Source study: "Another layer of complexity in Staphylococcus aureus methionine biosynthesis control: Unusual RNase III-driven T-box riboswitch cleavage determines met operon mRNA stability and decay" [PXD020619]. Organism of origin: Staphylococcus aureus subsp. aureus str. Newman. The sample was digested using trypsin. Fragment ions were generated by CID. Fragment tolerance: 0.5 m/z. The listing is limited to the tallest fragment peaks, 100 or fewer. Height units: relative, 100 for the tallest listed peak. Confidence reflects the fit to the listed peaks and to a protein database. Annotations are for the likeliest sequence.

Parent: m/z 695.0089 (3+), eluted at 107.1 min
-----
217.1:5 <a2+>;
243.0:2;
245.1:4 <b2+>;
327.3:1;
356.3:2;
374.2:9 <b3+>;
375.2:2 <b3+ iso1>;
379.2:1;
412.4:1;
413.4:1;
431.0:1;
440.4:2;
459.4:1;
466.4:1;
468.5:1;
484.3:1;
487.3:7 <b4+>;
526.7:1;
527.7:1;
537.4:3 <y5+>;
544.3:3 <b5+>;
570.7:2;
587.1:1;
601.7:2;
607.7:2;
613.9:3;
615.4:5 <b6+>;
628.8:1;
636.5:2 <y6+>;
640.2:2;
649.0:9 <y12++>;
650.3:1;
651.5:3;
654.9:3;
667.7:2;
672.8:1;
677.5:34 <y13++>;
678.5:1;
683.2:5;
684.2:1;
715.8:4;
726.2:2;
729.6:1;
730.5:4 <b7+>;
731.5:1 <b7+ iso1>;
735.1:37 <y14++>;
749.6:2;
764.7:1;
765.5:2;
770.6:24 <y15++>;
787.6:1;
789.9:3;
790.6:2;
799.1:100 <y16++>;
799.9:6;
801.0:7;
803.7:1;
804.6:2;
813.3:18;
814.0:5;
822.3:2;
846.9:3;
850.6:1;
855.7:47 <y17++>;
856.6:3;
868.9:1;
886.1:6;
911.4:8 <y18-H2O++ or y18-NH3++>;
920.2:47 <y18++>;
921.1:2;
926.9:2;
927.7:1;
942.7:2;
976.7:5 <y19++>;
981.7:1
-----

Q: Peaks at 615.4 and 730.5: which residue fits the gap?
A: Gap of 115.1 observed, consistent with residue mass 115.0 for aspartate (D).

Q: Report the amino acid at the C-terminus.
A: Arginine, symbol R.

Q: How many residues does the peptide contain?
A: 20 amino acid residues.

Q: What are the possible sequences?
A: MLELGADGPSFDTIVASGHR[Label:13C(6)15N(4)] 99%

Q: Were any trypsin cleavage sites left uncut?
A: None were missed.

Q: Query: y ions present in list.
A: y5, y6, y12, y13, y14, y15, y16, y17, y18 and y19.